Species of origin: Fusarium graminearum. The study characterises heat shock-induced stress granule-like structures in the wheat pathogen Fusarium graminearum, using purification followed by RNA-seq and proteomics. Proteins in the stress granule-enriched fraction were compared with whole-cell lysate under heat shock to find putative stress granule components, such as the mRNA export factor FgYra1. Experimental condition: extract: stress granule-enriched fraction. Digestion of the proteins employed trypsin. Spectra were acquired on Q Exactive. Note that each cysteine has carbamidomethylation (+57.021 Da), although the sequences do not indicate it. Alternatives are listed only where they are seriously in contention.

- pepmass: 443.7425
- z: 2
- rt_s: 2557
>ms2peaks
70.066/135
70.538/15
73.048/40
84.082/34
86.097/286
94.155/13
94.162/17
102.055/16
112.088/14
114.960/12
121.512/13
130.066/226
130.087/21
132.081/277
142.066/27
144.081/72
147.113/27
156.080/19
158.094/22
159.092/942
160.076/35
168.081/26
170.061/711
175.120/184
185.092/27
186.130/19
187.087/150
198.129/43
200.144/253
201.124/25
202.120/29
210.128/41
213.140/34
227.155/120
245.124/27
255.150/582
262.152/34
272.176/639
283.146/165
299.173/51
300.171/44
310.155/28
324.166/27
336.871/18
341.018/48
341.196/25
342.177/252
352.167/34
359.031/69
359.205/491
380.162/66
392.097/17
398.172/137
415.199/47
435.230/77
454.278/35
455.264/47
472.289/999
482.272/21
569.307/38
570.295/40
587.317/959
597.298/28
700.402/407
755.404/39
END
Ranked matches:
* WLDLPSR - 99%
Modified residues: none
Calculated mass: 885.4709 Da
Precursor mass error: -0.5 ppm
Cleavages seen: 6 of 6
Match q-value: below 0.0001
Protein match: Serine-threonine kinase receptor-associated protein (FUG_LOCUS220957, A0A2H3G5K8)
Organism: Gibberella zeae
Observed mass: 885.470 Da
Explained peaks:
175.120 y1
262.152 y2
359.205 y3
472.289 y4
587.317 y5
700.402 y6
300.171 b2
415.199 b3
158.094 y1-NH3
245.124 y2-NH3
341.196 y3-H2O
342.177 y3-NH3
454.278 y4-H2O
455.264 y4-NH3
569.307 y5-H2O
570.295 y5-NH3
272.176 a2
435.230 prec-NH3++
185.092 int PS
70.066 imm. P
86.097 imm. L/I
112.088 imm. R-NH3
159.092 imm. W